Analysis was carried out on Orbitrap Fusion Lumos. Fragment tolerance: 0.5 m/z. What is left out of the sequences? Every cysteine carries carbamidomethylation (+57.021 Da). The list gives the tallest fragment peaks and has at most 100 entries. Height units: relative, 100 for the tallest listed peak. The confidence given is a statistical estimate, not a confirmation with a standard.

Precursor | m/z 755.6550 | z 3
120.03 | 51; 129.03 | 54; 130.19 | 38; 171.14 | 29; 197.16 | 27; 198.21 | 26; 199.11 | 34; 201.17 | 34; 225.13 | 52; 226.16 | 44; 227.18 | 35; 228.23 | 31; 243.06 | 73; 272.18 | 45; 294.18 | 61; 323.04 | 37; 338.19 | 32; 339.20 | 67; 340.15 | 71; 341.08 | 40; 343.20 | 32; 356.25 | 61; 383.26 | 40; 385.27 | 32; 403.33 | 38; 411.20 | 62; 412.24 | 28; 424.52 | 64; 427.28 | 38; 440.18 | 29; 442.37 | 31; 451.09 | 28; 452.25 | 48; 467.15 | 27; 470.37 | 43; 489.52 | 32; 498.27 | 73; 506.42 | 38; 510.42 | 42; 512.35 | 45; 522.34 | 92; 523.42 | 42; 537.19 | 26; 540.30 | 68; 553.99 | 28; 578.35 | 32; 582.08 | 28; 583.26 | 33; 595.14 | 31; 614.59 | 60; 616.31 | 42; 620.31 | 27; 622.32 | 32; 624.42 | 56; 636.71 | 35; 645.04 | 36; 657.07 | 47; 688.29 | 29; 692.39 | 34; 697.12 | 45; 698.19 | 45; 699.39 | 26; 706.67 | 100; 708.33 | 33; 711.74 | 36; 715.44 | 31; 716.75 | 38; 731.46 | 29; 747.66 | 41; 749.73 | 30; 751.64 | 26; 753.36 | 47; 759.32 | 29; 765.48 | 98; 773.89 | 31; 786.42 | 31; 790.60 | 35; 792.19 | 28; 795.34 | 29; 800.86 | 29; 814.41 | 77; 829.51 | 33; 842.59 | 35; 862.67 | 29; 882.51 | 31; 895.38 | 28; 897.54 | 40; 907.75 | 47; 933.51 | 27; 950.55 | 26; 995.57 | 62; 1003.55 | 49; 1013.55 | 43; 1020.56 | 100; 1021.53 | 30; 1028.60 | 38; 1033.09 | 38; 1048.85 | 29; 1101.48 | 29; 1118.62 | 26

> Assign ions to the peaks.
imm. F at 120.03, b2 at 243.06, y2 at 294.18, b3 at 356.25, b5 at 540.30, b6-NH3 at 620.31, y5 at 624.42, b12 2+ at 692.39, p-H2O 3+ at 749.73, y6 at 753.36, b7 at 765.48, y7 at 882.51, b9-NH3 at 933.51, b9 at 950.55, b11-H3PO4 at 1118.62

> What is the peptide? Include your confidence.
- QNLLAPQNAVS[Phospho]S[Phospho]EETNDFK (firm, 99%)

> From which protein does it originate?
Osteopontin (SPP1, P10451), residues 52 to 70.

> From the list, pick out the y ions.
y2, y5, y6 and y7.

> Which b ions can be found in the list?
b2, b3, b5, b7, b9 and b12.

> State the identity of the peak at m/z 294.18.
mz=294.18; ion=y2; description=the last 2 residues (FK), charge 1+